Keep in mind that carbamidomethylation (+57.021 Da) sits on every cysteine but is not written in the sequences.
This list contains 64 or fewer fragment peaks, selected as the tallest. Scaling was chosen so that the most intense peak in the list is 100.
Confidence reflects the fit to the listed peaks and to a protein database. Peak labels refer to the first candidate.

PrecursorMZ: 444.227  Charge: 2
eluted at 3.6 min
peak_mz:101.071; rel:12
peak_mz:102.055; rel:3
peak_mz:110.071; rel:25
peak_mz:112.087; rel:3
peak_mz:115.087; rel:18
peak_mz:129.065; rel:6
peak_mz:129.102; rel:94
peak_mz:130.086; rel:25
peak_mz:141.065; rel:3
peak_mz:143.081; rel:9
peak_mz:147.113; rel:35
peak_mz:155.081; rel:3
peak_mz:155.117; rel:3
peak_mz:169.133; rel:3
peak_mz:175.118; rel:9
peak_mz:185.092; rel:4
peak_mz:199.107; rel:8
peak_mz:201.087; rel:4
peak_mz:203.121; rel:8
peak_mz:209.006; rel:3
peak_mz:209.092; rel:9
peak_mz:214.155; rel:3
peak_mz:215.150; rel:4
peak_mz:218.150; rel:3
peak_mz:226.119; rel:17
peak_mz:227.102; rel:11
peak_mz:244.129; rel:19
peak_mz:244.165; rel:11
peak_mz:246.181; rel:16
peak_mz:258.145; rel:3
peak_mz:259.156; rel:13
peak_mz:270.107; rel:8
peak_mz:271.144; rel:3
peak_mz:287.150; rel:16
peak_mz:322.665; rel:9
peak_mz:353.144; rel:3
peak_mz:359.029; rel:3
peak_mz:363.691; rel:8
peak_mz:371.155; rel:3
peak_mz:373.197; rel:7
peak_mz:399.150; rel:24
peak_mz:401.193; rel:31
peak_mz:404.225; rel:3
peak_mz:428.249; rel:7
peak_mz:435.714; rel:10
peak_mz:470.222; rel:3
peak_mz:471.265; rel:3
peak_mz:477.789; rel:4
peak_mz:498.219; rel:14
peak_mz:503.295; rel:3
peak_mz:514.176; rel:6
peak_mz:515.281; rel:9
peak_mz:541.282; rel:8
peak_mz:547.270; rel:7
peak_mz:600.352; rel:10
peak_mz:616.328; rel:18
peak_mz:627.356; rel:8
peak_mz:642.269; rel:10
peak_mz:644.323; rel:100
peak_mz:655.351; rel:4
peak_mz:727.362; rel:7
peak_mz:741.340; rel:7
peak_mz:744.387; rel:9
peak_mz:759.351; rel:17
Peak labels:
- immonium E, 102.055
- y1-18, 129.102
- y1-17, 130.086
- y1, 147.113
- b2-18, 226.119
- b2-17, 227.102
- b2, 244.129
- y2, 246.181
- DPG internal, 270.107
- y6^2+, 322.665
- PGN(+0.98)E internal, 399.150
- parent-17^2+, 435.714
- PGN(+0.98)EV internal, 498.219
- y5, 547.270
- b6, 642.269
- y6, 644.323
- b7, 741.340
- y7, 759.351
First choice: KDPGN(+0.98)EVK, 90%
Elemental formula: C37H62N10O15
Theoretical neutral mass: 886.4396 Da
Matched intensity: 56%
Bond coverage: 5 of 7
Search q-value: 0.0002
Source protein: Enoyl-CoA delta isomerase 2 (ECI2, O75521)
Location: 55-62
Precursor neutral mass: 886.439 Da
Stretches of unproven order: G4-E6

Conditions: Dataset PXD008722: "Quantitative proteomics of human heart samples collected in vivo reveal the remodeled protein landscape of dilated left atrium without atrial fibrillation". Sample species: Homo sapiens. Sample conditions: material: right atrium biopsy; clinical group: mitral valve regurgitation; fraction: 5. Enzyme used for proteolysis: trypsin. Setup: Q Exactive, HCD.